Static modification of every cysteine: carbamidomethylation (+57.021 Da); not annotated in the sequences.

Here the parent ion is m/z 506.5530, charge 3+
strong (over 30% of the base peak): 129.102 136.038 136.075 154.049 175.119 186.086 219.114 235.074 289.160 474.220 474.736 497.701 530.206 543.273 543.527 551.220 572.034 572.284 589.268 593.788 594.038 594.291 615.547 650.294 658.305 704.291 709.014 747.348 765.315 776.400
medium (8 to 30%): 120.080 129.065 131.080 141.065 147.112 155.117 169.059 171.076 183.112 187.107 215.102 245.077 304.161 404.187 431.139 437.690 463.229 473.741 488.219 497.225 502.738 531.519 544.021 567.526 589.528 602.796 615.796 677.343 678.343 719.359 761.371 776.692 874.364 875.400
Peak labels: {"175.119": "y1", "289.160": "y2", "404.187": "y3", "589.268": "y5", "704.291": "y6", "215.102": "b2", "530.206": "b5", "187.107": "a2"}
Leading candidate: VDEADVGQDGQDNR
Assignment confidence: 0.99
Formula: C58H92N20O28; Calculated mass: 1516.6390 Da; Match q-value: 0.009; Organism: Caenorhabditis elegans; Neutral mass: 1516.637 Da

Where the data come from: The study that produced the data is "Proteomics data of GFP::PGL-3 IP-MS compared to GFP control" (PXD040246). organism=Caenorhabditis elegans. The sample: material: embryos; treatment: heat stress (26 °C); extract: GFP-Trap immunoprecipitation. The digesting enzyme was trypsin. Setup: Orbitrap Exploris 480, HCD.